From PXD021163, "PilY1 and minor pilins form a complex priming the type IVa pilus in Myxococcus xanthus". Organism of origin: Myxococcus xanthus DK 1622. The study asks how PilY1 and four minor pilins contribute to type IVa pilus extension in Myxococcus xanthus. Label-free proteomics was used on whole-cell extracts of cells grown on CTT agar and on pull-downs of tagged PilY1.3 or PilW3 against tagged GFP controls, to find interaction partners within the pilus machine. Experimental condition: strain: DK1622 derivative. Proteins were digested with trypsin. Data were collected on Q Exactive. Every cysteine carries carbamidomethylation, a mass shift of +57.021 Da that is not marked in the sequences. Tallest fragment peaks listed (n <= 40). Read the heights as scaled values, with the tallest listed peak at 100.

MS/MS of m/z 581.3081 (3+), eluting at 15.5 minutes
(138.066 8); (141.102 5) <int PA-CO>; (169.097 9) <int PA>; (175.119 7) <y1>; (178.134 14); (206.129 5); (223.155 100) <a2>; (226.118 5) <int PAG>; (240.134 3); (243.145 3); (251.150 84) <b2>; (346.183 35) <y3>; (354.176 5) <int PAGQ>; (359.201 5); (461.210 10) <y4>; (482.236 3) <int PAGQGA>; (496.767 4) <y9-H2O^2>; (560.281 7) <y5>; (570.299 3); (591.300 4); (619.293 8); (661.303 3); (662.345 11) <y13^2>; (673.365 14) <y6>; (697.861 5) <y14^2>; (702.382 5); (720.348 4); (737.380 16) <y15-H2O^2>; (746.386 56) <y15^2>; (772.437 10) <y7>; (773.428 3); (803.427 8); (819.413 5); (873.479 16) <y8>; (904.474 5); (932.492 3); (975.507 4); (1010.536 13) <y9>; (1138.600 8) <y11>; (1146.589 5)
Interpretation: HLPAGQGAHTVLVDGNR, almost certain, 99%
Modified residues: none
Formula: C74H120N26O23
Error: +0.3 ppm
Explained intensity: 81%
Source protein: Lipoprotein (MXAN_5293, Q1D1M8)
Location: 333-349
Residues the ladder does not order: H1-L2, G5-Q6, G7-A8, G15-N16